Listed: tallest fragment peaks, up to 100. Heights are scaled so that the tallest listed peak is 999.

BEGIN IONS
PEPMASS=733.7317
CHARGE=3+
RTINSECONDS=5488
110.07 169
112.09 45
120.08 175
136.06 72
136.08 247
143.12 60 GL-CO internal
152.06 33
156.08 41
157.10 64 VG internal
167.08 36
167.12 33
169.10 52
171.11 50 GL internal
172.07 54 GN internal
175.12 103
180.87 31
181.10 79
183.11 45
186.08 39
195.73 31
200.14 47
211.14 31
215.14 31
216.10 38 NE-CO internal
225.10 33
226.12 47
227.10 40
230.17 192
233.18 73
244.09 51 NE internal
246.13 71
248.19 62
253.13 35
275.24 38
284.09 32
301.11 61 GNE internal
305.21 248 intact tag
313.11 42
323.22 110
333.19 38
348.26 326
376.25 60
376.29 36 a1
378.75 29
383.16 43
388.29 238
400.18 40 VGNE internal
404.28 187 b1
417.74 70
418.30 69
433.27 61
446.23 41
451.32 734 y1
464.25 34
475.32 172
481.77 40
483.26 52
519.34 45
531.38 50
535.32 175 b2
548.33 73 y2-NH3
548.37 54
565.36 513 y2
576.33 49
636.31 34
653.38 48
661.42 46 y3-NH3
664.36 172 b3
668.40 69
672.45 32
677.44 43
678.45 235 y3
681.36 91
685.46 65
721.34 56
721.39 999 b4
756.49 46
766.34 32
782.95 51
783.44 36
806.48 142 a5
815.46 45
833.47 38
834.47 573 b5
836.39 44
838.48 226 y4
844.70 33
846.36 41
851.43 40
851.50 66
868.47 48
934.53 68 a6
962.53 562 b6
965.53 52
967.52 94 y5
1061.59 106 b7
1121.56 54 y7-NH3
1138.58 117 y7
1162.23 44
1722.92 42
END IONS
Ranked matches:
#1 (+304.21)-VMEGLQVGNEC(+57.02)LNK(+304.21) (99%)
Monoisotopic mass: 2198.1685 Da; Bond coverage: 12 of 13; Protein: Charged multivesicular body protein 6 (Chmp6, A0A8I6AQ75); Species: Rattus norvegicus; Observed mass: 2198.173 Da

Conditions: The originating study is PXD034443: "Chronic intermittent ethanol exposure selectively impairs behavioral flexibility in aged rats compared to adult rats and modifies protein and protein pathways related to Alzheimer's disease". Sample species: Rattus norvegicus. Proteins were cut into peptides with trypsin. MS instrument: Q Exactive HF.